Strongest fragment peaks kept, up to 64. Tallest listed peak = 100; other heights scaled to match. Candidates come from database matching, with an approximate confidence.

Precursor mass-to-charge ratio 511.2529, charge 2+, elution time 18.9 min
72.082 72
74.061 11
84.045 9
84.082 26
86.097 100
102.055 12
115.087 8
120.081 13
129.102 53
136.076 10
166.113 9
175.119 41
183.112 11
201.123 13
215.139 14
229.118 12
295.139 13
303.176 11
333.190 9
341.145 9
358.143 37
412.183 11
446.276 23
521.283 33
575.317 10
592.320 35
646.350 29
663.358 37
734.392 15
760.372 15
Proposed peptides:
- EVM[Oxidation]AELTGR (prob. 0.99)
Mods: oxidation on M3
Chemical formula: C41H72N12O16S
Mass error: +0.2 ppm
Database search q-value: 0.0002
Taxon: Caulobacter vibrioides
Order not shown by the fragments: E1-V2, T7-G8
Fragment matches:
72.082 72 imm. V
74.061 11 imm. T
84.045 9 imm. E-H2O
84.082 26 ?
86.097 100 imm. L/I
102.055 12 a1
115.087 8 ?
120.081 13 ?
129.102 53 ?
136.076 10 ?
166.113 9 ?
175.119 41 y1
183.112 11 ?
201.123 13 a2
215.139 14 int LT
229.118 12 b2
295.139 13 ?
303.176 11 ?
333.190 9 y3
341.145 9 ?
358.143 37 b3-H2O
412.183 11 ?
446.276 23 y4
521.283 33 ?
575.317 10 y5
592.320 35 ?
646.350 29 y6
663.358 37 ?
734.392 15 ?
760.372 15 ?

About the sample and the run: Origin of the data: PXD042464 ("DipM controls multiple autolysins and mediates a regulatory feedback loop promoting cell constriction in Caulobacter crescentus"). Sample from Caulobacter vibrioides. Sample details: strain: NA1000 derivative; material: cells; extract: anti-FLAG co-immunoprecipitation after formaldehyde crosslinking. Protein cleavage by trypsin. Tandem mass spectra were obtained on Q Exactive Plus by means of HCD fragmentation.